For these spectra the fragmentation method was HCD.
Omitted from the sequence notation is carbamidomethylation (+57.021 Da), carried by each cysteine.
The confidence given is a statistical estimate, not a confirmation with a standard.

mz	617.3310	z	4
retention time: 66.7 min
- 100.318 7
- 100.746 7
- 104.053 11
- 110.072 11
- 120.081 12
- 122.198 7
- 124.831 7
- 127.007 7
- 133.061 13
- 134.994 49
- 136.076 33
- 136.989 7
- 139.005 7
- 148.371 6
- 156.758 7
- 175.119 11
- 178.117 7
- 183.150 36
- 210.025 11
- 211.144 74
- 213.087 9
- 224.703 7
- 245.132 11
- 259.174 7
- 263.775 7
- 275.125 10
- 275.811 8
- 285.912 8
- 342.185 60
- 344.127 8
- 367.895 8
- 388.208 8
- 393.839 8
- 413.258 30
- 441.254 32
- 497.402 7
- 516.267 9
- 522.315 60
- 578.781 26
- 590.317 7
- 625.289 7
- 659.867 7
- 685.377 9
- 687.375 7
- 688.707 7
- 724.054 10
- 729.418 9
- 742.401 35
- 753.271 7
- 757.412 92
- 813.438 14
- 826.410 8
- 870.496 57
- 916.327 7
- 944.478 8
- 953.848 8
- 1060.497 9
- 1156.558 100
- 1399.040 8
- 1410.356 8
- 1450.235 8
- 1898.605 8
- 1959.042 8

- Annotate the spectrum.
  y1 +R = 175.119, y4 +PHI = 522.315, y5 +Y = 685.377, y6 +G = 742.401, y7 +A = 813.438, y8 +M = 944.478, y10 +PD = 1156.558, y10^2 = 578.781, b2 +HH = 275.125, b3 +L = 388.208, b4 +Q = 516.267, b7 +LGA = 757.412, b8 +L = 870.496, a7 = 729.418, int LP-28 = 183.150, int LP = 211.144, int PD = 213.087, int LM = 245.132, int PLM = 342.185, int PDM = 344.127, int PLMV = 441.254, imm(M) = 104.053, imm(H) = 110.072, imm(Y) = 136.076

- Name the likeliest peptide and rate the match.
  HHLQLGALPLMVPDMAGYPHIR 99%

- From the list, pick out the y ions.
  y1, y4, y5, y6, y7, y8 and y10.